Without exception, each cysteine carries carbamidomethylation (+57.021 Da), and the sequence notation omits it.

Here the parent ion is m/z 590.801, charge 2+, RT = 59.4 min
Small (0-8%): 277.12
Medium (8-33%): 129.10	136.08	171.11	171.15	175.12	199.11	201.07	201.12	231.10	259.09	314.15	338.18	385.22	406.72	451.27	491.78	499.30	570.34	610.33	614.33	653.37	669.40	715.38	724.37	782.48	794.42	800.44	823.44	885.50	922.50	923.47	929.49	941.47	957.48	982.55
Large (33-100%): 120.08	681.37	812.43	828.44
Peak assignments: y6 724.37, y7 823.44, y8 922.50, b2 259.09, y1-H2O 129.10, a2 231.10, F immonium 120.08
Proposed sequence: EEVVFEAVMK 90%
Elemental formula: C53H85N11O17S
Backbone bonds with an ion: 3 of 9
Protein match: Kelch-like protein 41 (Klhl41, A2AUC9)
Stretches of unproven order: F5-K10
Probable second peptide in the scan: DIRPGAAFEPTYIYR (3+, m/z 590.31): y1 175.12, y2 338.18, b3 385.22, y3 451.27, b6 610.33, y4 614.33, b7 681.37, y5 715.38, y6 812.43, b8 828.44, y7 941.47, b9 957.48

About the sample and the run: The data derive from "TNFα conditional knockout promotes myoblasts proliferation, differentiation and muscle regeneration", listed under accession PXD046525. Species of origin: Mus musculus. Conditions of this sample: material: primary myoblasts; genotype: floxed control (Tnf flox); time: 2 days differentiation; extract: nuclear protein fraction. Enzyme used for proteolysis: trypsin. Instrument: Orbitrap Exploris 480, HCD.